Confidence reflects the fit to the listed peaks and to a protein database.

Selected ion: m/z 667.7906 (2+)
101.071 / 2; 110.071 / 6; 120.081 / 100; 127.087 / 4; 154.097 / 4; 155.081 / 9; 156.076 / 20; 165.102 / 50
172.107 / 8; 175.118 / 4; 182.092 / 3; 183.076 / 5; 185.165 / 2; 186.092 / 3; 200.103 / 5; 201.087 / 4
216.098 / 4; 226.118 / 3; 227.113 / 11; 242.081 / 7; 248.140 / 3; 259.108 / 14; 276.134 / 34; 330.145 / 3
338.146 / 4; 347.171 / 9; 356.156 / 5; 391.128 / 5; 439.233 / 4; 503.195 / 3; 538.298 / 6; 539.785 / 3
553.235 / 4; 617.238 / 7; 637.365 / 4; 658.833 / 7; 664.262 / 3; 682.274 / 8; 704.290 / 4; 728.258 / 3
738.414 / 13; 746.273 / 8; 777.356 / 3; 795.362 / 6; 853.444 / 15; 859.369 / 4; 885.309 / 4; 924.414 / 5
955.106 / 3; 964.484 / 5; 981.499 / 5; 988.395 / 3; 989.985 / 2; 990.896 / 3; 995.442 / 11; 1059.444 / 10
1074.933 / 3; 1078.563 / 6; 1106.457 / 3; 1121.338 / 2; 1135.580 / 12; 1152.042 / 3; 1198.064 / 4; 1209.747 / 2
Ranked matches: {"FQAEIENM[Oxidation]EAH": 0.99}
Formula: C56H83N15O21S | Calculated monoisotopic mass: 1333.5609 Da | Precursor error: +4.3 ppm | Protein match: Transcobalamin-1 (TCN1, P20061) | Residues: 126-136 | Order not fixed by the main ion series: F1-Q2
Peaks accounted for: y1+ 156.076, y2+ 227.113, y3+ 356.156, y4+ 503.195, y5+ 617.238, y6+ 746.273, y7+ 859.369, y8+ 988.395, y9+ 1059.444, b2+ 276.134, b3+ 347.171, y3-H2O+ 338.146, y5-CH4SO+ 553.235, y6-CH4SO+ 682.274, y6-H2O+ 728.258, y7-CH4SO+ 795.362, y9-CH4SO+ 995.442, b2-NH3+ 259.108, b3-NH3+ 330.145, a2+ 248.140, int QA-CO 172.107, int AE-H2O 183.076, int QA 200.103, int AE 201.087, int ENM[Oxidation] 391.128, imm(Q) 101.071, imm(H) 110.071, imm(F) 120.081

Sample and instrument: Species: Homo sapiens. Method used for fragmentation: HCD.